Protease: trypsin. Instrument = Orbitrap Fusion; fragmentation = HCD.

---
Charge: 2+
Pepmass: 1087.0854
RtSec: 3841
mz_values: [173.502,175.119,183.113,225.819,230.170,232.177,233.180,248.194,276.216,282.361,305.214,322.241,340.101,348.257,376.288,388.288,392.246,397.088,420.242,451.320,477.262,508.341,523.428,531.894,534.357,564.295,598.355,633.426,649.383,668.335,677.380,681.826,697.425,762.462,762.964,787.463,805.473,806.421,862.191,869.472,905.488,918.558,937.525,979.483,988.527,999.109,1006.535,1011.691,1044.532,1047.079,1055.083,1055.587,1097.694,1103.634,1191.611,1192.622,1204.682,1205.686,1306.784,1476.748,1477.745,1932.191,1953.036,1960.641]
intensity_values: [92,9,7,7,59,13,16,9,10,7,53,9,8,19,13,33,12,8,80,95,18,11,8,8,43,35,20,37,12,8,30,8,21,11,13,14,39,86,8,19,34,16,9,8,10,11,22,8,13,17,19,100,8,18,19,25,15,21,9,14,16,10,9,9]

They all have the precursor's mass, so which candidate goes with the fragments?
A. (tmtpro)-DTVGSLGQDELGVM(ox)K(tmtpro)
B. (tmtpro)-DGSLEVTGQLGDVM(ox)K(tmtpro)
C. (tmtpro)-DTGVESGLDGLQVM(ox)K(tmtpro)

Chosen: B ((tmtpro)-DGSLEVTGQLGDVM(ox)K(tmtpro)). Matched b and y ions by option: 6 for A, 13 for B and 7 for C.

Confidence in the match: almost certain, 99%
Peak labels: 305.214 cleaved tag, 392.246 a(1), 420.242 b(1), 451.320 y(1), 477.262 b(2), 534.357 y(2)-CH4SO, 564.295 b(3), 598.355 y(2), 633.426 y(3)-CH4SO, 649.383 a(4), 677.380 b(4), 697.425 y(3), 805.473 y(5)-CH4SO, 806.421 b(5), 869.472 y(5), 905.488 b(6), 918.558 y(6)-CH4SO, 988.527 b(7)-H2O, 1006.535 b(7), 1055.083 precursor-CH4SO 2+, 1103.634 y(8)-CH4SO, 1191.611 b(9), 1192.622 b(9) isotope, 1204.682 y(9)-CH4SO, 1205.686 y(9)-CH4SO isotope, 1476.748 b(12), 1477.745 b(12) isotope